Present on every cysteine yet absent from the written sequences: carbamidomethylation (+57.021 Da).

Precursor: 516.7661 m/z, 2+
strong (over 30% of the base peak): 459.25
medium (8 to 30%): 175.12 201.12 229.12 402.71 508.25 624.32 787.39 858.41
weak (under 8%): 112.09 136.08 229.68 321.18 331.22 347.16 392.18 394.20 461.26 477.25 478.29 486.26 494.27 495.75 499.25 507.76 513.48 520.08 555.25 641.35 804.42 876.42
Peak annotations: [(112.09, "Imm-R-17"), (136.08, "Imm-Y"), (175.12, "y1"), (201.12, "a2"), (229.12, "b2"), (321.18, "y4^2"), (331.22, "y2"), (392.18, "b3"), (394.20, "y5-17^2"), (402.71, "y5^2"), (459.25, "y6^2"), (461.26, "y3-17"), (478.29, "y3"), (507.76, "precursor-18^2"), (508.25, "precursor-17^2"), (555.25, "b4"), (624.32, "y4-17"), (641.35, "y4"), (787.39, "y5-17"), (804.42, "y5"), (858.41, "b6")]
Likeliest peptide: DIYYFRR [99%]
Explained intensity: 93% | Backbone bonds with an ion: 6 of 6

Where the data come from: The sample: run type: standard. For these spectra the fragmentation method was HCD. The sample consists of synthetic peptides.